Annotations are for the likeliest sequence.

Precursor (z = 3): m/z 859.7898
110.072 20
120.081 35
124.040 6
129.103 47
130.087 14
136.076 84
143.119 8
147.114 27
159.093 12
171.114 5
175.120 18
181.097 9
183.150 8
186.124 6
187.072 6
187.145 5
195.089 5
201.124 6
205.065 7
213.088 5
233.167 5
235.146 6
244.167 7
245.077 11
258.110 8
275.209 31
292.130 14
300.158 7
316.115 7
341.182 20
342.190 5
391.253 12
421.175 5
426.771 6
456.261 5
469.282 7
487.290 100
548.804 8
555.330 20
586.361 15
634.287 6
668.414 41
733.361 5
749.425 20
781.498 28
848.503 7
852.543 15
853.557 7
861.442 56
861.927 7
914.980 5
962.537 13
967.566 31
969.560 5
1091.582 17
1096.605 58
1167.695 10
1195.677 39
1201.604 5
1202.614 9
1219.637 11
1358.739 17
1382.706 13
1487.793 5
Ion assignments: 147.114: y_1 +K | 275.209: y_2 +K | 487.290: y_4 +PD | 586.361: y_5 +V | 749.425: y_6 +Y | 848.503: y_7 +V | 962.537: y_8 +N | 1091.582: y_9 +E | 1219.637: y_10 +Q | 1382.706: y_11 +Y | 456.261: b_4 | 555.330: b_5 +V | 668.414: b_6 +L | 781.498: b_7 +L | 391.253: b_7^2 | 852.543: b_8 +A | 426.771: b_8^2 | 967.566: b_9 +D | 1096.605: b_10 +E | 548.804: b_10^2 | 1195.677: b_11 +V | 1358.739: b_12 +Y | 914.980: b_16^2 | 129.103: y_1-18 | 130.087: y_1-17 | 469.282: y_4-18 | 235.146: y_4-18^2 | 1202.614: y_10-17 | 143.119: int GL-28 | 171.114: int GL | 187.072: int EG | 213.088: int PD | 245.077: int DE | 258.110: int QE | 292.130: int YQ | 300.158: int EGL | 316.115: int ADE | 341.182: int PDK | 421.175: int YQE | 136.076: imm. Y
Shortlist:
* REGLVLLADEVYQENVYVPDKK (prob. 0.99)
Modified residues: none
Chemical formula: C116H185N29O37
Precursor error: -0.4 ppm
Share of listed intensity explained: 76%
Bond coverage: 17 of 21

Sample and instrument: The proteins had been digested by trypsin. Fragment ions were generated by HCD.